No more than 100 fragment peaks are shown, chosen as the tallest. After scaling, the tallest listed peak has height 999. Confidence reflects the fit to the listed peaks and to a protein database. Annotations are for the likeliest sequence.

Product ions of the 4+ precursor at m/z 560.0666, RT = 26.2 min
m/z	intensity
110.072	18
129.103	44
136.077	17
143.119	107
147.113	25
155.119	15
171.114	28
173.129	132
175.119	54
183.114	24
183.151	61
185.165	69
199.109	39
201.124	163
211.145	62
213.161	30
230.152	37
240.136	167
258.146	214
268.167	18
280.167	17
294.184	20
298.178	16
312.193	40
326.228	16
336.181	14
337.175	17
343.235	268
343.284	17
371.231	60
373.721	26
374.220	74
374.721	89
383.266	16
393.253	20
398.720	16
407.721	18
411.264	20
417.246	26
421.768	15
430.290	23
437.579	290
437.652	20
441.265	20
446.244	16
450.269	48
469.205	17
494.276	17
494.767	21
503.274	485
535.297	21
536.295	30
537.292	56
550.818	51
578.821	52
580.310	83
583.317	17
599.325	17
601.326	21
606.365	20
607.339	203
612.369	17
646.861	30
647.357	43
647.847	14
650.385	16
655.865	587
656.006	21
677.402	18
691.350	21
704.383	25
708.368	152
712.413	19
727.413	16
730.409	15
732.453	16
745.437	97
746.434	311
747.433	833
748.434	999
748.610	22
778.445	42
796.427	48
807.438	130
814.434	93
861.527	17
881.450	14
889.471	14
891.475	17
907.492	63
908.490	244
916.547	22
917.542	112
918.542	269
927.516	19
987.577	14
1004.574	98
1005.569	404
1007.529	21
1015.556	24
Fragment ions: y1 (175.119) | y3 (430.290) | y7++ (421.768) | y11++ (578.821) | y12++ (607.339) | y13++ (655.865) | y13+++ (437.579) | y14++ (712.413) | y18+++ (599.325) | b3 (371.231) | b6 (612.369) | b8 (814.434) | b8++ (407.721) | b9 (927.516) | y13-H2O++ (646.861) | y13-NH3++ (647.357) | b6-NH3++ (298.178) | b8-H2O (796.427) | b8-H2O++ (398.720) | a3 (343.235) | internal IPG (268.167) | internal PGGGAE (469.205)
Peptide: LKEAGLDSIPGGGAEILADRVR (99%)
Modified residues: none; Error: +8.8 ppm; Matched intensity: 22%; Bonds covered: 10 of 21; Taxon: Acididesulfobacillus acetoxydans; Precursor neutral mass: 2236.237 Da; Stretches of unproven order: L1-E3, G5-L6, D7-S8, G12-E15, I16-D19, R20-V21

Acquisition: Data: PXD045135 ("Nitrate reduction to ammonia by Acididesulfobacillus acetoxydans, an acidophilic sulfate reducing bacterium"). Source species: Acididesulfobacillus acetoxydans. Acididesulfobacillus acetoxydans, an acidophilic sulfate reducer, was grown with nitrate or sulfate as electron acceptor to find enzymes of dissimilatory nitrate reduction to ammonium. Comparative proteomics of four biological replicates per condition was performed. Conditions of this sample: strain: DSM 29876; material: cells; medium: anoxic basal medium with glycerol and yeast extract; time: mid-exponential phase; treatment: nitrate as electron acceptor (20 mM nitrate). Protease for the digest: trypsin. The spectra come from Orbitrap Exploris 480, and fragmentation was by HCD.